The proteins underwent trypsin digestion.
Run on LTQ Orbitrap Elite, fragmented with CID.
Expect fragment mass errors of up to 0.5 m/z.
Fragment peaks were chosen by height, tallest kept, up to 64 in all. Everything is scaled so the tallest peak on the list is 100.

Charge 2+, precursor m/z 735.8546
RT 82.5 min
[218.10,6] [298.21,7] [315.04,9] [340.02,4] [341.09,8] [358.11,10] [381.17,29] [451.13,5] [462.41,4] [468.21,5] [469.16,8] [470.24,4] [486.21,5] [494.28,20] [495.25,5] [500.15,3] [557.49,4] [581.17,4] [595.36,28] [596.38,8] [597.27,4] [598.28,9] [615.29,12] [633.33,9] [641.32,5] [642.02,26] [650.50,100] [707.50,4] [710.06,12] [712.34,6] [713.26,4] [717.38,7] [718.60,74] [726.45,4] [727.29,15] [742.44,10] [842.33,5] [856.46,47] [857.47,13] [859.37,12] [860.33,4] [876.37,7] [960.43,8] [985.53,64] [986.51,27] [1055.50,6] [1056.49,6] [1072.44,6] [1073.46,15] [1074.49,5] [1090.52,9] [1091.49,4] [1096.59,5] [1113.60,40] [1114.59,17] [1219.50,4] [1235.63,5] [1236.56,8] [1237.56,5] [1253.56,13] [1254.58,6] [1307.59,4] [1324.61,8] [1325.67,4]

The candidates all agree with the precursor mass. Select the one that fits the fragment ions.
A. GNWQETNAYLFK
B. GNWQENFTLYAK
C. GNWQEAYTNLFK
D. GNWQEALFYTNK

Option B, GNWQENFTLYAK. Matched b and y ions by option: 11 for A, 18 for B, 10 for C and 10 for D.

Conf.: 99%
Peaks accounted for:
mz,ion
218.10,y2
341.09,b3-NH3
358.11,b3
381.17,y3
468.21,b4-H2O
469.16,b4-NH3
486.21,b4
494.28,y4
495.25,y4 isotope
557.49,y9++
595.36,y5
596.38,y5 isotope
598.28,b5-NH3
615.29,b5
650.50,y10++
707.50,y11++
712.34,b6-NH3
742.44,y6
856.46,y7
857.47,y7 isotope
859.37,b7-NH3
860.33,b7-NH3 isotope
876.37,b7
960.43,b8-NH3
985.53,y8
986.51,y8 isotope
1072.44,b9-H2O
1073.46,b9-NH3
1074.49,b9-NH3 isotope
1090.52,b9
1091.49,b9 isotope
1096.59,y9-NH3
1113.60,y9
1114.59,y9 isotope
1235.63,b10-H2O
1236.56,b10-NH3
1237.56,b10-NH3 isotope
1253.56,b10
1254.58,b10 isotope
1307.59,b11-NH3
1324.61,b11
1325.67,b11 isotope